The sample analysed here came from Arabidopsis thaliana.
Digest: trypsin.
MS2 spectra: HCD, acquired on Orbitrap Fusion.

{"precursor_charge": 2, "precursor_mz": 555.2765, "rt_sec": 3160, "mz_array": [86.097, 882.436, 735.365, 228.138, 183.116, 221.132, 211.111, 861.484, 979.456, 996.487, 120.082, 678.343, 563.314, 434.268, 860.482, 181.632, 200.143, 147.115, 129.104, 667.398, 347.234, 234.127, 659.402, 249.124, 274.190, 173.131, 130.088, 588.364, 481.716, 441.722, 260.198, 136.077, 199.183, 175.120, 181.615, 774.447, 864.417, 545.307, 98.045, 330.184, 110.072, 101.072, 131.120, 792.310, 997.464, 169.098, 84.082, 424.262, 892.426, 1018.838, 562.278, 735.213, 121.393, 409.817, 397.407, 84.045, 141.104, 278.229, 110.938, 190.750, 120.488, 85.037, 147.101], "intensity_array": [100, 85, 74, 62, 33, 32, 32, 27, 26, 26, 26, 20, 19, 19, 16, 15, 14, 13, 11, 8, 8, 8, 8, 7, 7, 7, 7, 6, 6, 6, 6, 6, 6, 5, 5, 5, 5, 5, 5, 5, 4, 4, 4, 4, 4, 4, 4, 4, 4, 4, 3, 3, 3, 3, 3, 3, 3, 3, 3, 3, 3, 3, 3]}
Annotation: 147.115 y1, 260.198 y2, 347.234 y3, 434.268 y4, 563.314 y5, 678.343 y6, 735.365 y7, 882.436 y8, 441.722 y8^2, 996.487 y9, 228.138 b2, 129.104 y1-H2O, 130.088 y1-NH3, 545.307 y5-H2O, 864.417 y8-H2O, 979.456 y9-NH3, 211.111 b2-NH3, 200.143 a2, 84.045 immonium E-H2O, 84.082 immonium K-NH3, 86.097 immonium L/I, 120.082 immonium F
Candidates:
1) LNFGDESSLK [99%]
Modifications: none
Molecular formula: C48H76N12O18
Calculated monoisotopic mass: 1108.5401 Da
Mass error: -1.4 ppm
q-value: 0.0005
Precursor neutral mass: 1108.538 Da
Residues whose order the peaks leave open: none